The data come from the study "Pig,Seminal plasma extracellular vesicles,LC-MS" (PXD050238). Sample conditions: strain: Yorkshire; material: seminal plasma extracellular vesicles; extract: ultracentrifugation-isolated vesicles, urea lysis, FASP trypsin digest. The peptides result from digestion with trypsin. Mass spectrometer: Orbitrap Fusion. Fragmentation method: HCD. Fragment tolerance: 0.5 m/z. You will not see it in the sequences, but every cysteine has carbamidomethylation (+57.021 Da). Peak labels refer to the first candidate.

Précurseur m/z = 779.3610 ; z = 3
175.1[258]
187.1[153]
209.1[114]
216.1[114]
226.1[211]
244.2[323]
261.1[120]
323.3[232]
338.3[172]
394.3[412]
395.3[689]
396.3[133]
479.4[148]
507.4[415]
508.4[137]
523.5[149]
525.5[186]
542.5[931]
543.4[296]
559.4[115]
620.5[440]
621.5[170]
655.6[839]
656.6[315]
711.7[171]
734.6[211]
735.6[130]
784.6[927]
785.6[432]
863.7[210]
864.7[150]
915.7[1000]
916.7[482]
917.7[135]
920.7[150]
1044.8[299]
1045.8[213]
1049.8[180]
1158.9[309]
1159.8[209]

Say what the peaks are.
{"175.1": "y1+ +R", "338.3": "y2+ +Y", "395.3": "y3+ +G", "542.5": "y4+ +F", "655.6": "y5+ +I", "784.6": "y6+ +E", "1044.8": "y8+ +EM", "1158.9": "y9+ +N", "323.3": "b3+ +GQH", "394.3": "b4+ +A", "507.4": "b5+ +L", "620.5": "b6+ +L", "734.6": "b7+ +N", "863.7": "b8+ +E", "920.7": "b9+ +G", "1049.8": "b10+ +E", "711.7": "b13++ +ENE", "479.4": "a5+", "525.5": "b10++ or y4-NH3+", "915.7": "y7+ or y15++", "396.3": "y3+ 13C", "508.4": "b5+ 13C", "543.4": "y4+ 13C", "621.5": "b6+ 13C", "656.6": "y5+ 13C", "735.6": "b7+ 13C", "785.6": "y6+ 13C", "864.7": "b8+ 13C", "1045.8": "y8+ 13C", "1159.8": "y9+ 13C"}

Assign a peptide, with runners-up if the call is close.
1. GQHALLNEGEENEMEIFGYR (very strong, 99%)

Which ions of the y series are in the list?
y1, y2, y3, y4, y5, y6, y8 and y9.